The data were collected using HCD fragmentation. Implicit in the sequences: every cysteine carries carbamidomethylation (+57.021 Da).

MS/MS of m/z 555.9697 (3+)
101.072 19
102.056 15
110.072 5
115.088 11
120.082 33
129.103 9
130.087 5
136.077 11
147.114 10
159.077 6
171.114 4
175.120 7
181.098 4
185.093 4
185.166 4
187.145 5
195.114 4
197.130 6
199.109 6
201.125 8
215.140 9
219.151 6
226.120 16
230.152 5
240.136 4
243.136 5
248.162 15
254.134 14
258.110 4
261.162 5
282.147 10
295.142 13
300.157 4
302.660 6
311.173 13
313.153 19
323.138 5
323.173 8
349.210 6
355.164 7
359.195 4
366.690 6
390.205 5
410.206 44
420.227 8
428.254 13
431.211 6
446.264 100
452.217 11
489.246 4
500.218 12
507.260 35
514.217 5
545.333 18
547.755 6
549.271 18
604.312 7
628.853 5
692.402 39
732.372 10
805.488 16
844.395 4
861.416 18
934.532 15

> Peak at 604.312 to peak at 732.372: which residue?
Peak-to-peak difference 128.060; matches glutamine (Q), residue mass 128.059.

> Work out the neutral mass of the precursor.
Subtract 1.00728 from the m/z and multiply the result by 3: 1664.887 Da.

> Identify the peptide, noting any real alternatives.
1. PSQPPPQEIFVPTTK (firm)

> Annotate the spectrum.
mz,ion
101.072,imm Q
102.056,imm E
120.082,imm F
129.103,y1-18
130.087,y1-17
147.114,y1
171.114,PT-28 internal
181.098,PT-18 internal
185.093,b2
195.114,PP internal
197.130,VP internal
199.109,PT internal
215.140,EI-28 internal
226.120,QP internal
230.152,y2-18
243.136,EI internal
248.162,y2
258.110,QE internal
261.162,IF internal
282.147,PTT-18 internal
295.142,b3-18
300.157,PTT internal
313.153,b3
323.173,QPP internal
349.210,y3
355.164,PQE internal
390.205,EIF internal
410.206,b4
420.227,QPPP internal
428.254,y4-18
446.264,y4
452.217,PPQE internal
489.246,b5-18
507.260,b5
545.333,y5
549.271,PPPQE internal
604.312,b6
628.853,y11^2
692.402,y6
732.372,b7
805.488,y7
844.395,b8-17
861.416,b8
934.532,y8

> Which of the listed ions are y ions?
y1, y2, y3, y4, y5, y6, y7, y8 and y11.

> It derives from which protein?
Small proline-rich protein 3 (SPRR3, Q9UBC9), residues 24 to 38.